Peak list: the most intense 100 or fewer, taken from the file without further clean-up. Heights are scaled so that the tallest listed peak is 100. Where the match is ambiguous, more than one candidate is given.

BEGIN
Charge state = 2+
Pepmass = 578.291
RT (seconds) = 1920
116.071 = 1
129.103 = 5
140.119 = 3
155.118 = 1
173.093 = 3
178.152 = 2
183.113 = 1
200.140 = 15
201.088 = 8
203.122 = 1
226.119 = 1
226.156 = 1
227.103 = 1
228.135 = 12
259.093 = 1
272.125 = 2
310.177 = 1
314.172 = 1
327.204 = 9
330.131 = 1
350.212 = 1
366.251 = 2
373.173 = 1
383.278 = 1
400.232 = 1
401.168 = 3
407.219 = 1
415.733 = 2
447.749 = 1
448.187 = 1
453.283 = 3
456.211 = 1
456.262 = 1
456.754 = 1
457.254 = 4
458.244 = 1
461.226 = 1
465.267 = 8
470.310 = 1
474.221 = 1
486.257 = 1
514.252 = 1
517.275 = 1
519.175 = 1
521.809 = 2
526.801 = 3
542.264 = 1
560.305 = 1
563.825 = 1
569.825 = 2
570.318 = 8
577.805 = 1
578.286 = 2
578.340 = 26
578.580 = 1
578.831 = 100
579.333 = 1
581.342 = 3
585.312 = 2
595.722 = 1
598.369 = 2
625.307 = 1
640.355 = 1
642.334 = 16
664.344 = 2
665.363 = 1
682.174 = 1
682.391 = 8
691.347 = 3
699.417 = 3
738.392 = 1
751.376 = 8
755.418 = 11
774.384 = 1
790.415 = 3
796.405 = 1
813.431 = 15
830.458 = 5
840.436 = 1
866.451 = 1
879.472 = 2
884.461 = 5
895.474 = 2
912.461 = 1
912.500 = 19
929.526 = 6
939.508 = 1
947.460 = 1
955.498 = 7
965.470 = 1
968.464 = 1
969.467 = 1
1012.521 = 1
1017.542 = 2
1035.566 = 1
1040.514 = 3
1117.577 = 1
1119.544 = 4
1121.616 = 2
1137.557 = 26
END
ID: AEAELGQGRQP (firm)
Modifications: none | Elemental formula: C47H78N16O18 | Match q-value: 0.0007 | Protein's organism: Homo sapiens
Interpreted peaks:
m/z 116.071: y_1
m/z 400.232: y_3
m/z 457.254: y_4
m/z 585.312: y_5
m/z 642.334: y_6
m/z 755.418: y_7
m/z 884.461: y_8
m/z 955.498: y_9
m/z 201.088: b_2
m/z 272.125: b_3
m/z 401.168: b_4
m/z 514.252: b_5
m/z 912.461: b_9
m/z 1040.514: b_10
m/z 226.119: y_2-18
m/z 227.103: y_2-17
m/z 625.307: y_6-17
m/z 738.392: y_7-17
m/z 866.451: y_8-18
m/z 173.093: a_2
m/z 373.173: a_4
m/z 486.257: a_5
m/z 1012.521: a_10
m/z 314.172: internal AEL
m/z 330.131: internal EAE

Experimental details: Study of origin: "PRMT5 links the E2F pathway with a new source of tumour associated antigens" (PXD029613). Source species: Homo sapiens. Conditions of this sample: strain: HCT116; material: colon cancer cells. These peptides were analyzed without prior protease digestion. The instrument in this experiment was Orbitrap Fusion Lumos.